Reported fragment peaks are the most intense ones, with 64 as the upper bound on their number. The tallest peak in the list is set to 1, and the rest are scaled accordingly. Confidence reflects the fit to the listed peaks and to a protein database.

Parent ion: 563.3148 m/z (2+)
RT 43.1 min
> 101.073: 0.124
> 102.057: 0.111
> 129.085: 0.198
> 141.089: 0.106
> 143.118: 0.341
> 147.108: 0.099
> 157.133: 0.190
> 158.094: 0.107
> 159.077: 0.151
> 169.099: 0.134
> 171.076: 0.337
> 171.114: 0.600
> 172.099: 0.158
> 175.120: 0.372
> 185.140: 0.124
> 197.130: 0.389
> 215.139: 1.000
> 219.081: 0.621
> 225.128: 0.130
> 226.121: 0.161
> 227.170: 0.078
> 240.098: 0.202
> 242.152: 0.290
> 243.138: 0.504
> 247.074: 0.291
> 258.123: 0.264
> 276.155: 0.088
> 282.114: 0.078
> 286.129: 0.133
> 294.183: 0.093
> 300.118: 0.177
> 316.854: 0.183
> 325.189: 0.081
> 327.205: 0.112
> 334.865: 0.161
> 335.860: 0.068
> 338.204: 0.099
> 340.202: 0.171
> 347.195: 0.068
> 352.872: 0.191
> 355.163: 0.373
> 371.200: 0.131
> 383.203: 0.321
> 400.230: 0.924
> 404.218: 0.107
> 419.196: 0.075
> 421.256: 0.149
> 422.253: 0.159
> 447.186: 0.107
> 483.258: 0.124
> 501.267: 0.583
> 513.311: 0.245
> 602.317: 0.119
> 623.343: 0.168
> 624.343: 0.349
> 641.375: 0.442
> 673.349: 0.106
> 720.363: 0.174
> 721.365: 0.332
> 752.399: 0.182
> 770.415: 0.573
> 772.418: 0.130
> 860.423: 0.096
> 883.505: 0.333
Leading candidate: ELIEQIPAGR
Match probability: 99%
Modifications: none
Chemical formula: C49H84N14O16
Share of listed intensity explained: 38%
Cleavages seen: 6 of 9
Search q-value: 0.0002
Source protein: Nucleoside-diphosphate-sugar pyrophosphorylases involved in lipopolysaccharide biosynthesis/translation initiation factor eIF2B subunits (Cgl0742, Q8NSD4)
Neutral mass: 1124.615 Da
Order taken from the database: E1-L2, P7-G9
Fragment annotation: 175.120 y1 +R; 400.230 y4 +PAG; 513.311 y5 +I; 641.375 y6 +Q; 770.415 y7 +E; 883.505 y8 +I; 243.138 b2 +EL; 158.094 y1-NH3; 383.203 y4-NH3; 624.343 y6-NH3; 752.399 y7-H2O; 338.204 b3-H2O; 215.139 a2; 226.121 PAG internal; 101.073 immonium Q

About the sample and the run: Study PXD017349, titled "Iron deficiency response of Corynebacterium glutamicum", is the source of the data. The sample under study is from Corynebacterium glutamicum ATCC 13032. Experimental condition: strain: ATCC 13032; genotype: wild type; material: cells; medium: glucose minimal medium; time: late exponential phase; treatment: regular iron; dose: 36 µM iron. Digest: trypsin. The experiment used TripleTOF 6600 as its mass spectrometer.